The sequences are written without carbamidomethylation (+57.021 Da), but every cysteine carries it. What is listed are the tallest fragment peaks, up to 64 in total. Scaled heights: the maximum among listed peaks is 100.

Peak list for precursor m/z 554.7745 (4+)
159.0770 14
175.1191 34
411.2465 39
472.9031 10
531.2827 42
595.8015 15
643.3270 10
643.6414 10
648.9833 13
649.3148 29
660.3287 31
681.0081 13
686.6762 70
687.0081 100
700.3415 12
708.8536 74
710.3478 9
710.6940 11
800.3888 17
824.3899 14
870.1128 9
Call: SALDRQEPEEARPGPGDHVR
P(correct): 90%
Formula: C91H146N32O33
Monoisotopic mass: 2215.0730 Da
Backbone bonds with an ion: 9 of 19
Taxon: Caulobacter vibrioides
Residues whose order the peaks leave open: D4-E7, A11-D17, H18-V19
Labelled peaks:
687.0081,y18+++ M+1
708.8536,y13++
686.6762,y18+++
531.2827,y10++
411.2465,y3
175.1191,y1
660.3287,y12++
649.3148,y17+++ M+1
800.3888,b7
595.8015,y11++
159.0770,b2
648.9833,y17+++
700.3415,y13-NH3++
472.9031,y13+++
710.3478,y19+++

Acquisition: The sample was prepared from Caulobacter vibrioides. Conditions of this sample: strain: NA1000 derivative; material: cells; extract: anti-FLAG co-immunoprecipitation after formaldehyde crosslinking. Digestion was done with trypsin. MS/MS on Q Exactive Plus, fragmentation by HCD.